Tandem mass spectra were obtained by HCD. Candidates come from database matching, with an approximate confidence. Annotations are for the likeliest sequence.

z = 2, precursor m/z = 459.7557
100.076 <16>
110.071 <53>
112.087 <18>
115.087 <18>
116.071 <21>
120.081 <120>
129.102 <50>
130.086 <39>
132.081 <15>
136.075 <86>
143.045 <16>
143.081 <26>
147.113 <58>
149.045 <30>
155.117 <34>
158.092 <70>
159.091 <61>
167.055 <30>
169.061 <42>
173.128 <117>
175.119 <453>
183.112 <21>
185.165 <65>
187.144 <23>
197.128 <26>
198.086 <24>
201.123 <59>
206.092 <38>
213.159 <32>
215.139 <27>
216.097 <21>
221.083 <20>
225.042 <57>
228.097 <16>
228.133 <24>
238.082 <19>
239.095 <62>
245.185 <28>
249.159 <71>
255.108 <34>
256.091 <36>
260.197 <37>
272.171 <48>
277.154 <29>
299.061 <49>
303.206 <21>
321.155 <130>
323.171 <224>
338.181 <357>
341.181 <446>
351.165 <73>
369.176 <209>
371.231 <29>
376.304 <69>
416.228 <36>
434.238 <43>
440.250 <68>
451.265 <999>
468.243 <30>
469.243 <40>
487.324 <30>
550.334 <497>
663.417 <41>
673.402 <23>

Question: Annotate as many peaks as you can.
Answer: 175.12 [y(1) +R]; 338.18 [y(2) +Y]; 451.27 [y(3) +L]; 550.33 [y(4) +V]; 663.42 [y(5) +L]; 169.06 [b(2) +[Gln->pyro-Glu]-QG]; 256.09 [b(3) +S]; 369.18 [b(4) +L]; 468.24 [b(5) +V]; 158.09 [y(1)-NH3]; 321.16 [y(2)-NH3]; 434.24 [y(3)-NH3]; 238.08 [b(3)-H2O]; 351.17 [b(4)-H2O]; 228.10 [a(3)]; 341.18 [a(4)]; 440.25 [a(5)]; 173.13 [int(SL-CO)]; 183.11 [int(SL-H2O)]; 185.17 [int(LV-CO)]; 201.12 [int(SL)]; 213.16 [int(LV)]; 249.16 [int(LY-CO)]; 277.15 [int(LY)]; 112.09 [immonium R-NH3]; 136.08 [immonium Y]

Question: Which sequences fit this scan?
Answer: [Gln->pyro-Glu]-QGSLVLYR, very high

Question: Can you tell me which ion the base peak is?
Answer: The signal at m/z 451.265 is annotated y(3): the last 3 residues (LYR), charge 1+.

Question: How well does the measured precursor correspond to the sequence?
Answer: The calculated m/z equals 459.7558; accordingly, the error equals -0.2 ppm.

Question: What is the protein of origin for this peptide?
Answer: Ribonucleases P/MRP protein subunit POP1 (POP1, Q99575), residues 289 to 296.

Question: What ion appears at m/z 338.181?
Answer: m/z 338.181 is labelled y(2), which refers to the last 2 residues (YR), charge 1+.